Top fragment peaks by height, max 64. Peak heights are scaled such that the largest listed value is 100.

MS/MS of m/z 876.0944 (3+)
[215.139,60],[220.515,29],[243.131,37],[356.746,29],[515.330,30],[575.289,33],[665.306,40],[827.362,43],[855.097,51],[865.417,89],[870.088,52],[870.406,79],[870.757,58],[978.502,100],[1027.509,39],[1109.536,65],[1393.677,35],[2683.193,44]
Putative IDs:
  ELENSKEQM(+15.99)KGNLMLSLESTNSK (0.90)
Modifications: oxidation on M9 | Molecular formula: C107H184N30O42S2 | Precursor error: -0.5 ppm | Share of listed intensity explained: 65% | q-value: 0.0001 | Source protein: MlpA (BATR1942_06160, A0ABM5LWN6) | Protein positions: 330-352 | Observed mass: 2625.261 Da | Order taken from the database: E1-L2, E3-S5, K6-K10, G11-L13, S16-L17, E18-K23
What each peak is:
| m/z | ion |
|---|---|
| 665.306 | y6 |
| 865.417 | y8 |
| 978.502 | y9 |
| 1109.536 | y10 |
| 1393.677 | y13 |
| 1027.509 | y18++ |
| 243.131 | b2 |
| 215.139 | a2 |
| 870.088 | precursor-H2O+++ |
| 870.406 | precursor-NH3+++ |

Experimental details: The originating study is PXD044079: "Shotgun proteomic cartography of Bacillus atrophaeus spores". The sample material stems from Bacillus atrophaeus ATCC 9372. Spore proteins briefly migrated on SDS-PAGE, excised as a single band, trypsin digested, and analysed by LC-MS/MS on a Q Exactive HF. Experimental condition: strain: ATCC 9372; material: spores; extract: SDS-PAGE single band, trypsin digest. Proteolysis: trypsin. Instrument | Q Exactive HF.